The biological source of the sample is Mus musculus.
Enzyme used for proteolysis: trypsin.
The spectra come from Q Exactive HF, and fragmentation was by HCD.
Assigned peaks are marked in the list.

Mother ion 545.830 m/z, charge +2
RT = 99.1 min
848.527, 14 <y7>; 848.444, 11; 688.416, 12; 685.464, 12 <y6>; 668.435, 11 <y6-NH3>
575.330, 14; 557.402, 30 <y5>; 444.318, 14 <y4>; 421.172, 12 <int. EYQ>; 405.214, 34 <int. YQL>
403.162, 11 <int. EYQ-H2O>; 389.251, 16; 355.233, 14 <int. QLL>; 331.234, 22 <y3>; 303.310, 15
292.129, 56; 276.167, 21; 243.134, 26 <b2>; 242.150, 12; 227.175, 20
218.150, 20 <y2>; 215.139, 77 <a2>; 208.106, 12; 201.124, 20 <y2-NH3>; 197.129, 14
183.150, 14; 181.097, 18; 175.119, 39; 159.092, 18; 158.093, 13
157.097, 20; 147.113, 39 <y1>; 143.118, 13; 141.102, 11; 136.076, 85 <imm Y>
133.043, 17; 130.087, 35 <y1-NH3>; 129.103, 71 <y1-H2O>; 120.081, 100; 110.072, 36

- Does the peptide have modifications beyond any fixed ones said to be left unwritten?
  No modifications to list.

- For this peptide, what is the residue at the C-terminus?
  Lysine, K.

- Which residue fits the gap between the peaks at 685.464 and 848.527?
  The gap equals 163.063 and corresponds to tyrosine (Y), which has a residue mass of 163.063.

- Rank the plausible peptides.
  LEYQLLLAK
Match confidence: secure, 99%

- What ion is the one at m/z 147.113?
  mz=147.113; ion=y1; description=the last residue (K), charge 1+